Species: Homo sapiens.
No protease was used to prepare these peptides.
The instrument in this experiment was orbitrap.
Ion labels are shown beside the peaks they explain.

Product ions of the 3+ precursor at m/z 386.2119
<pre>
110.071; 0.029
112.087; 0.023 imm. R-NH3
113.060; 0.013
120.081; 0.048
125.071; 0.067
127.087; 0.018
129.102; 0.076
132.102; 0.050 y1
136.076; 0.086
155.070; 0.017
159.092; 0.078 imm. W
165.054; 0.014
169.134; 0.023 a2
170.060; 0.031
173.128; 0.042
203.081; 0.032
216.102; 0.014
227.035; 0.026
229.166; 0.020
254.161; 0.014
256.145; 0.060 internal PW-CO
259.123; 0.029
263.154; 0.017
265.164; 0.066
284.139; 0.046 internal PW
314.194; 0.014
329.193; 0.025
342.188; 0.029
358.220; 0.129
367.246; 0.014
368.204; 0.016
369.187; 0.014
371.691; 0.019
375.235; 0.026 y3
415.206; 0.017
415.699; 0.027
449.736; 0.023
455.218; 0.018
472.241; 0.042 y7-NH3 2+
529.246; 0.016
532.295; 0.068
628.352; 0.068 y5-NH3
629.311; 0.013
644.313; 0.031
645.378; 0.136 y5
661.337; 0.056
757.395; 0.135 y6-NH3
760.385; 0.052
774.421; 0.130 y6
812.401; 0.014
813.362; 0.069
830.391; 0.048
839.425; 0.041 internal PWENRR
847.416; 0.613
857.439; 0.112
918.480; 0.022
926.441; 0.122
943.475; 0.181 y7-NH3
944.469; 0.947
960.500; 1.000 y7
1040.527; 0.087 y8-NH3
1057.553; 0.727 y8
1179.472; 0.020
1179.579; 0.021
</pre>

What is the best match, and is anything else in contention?
1. VPWENRRSL 99%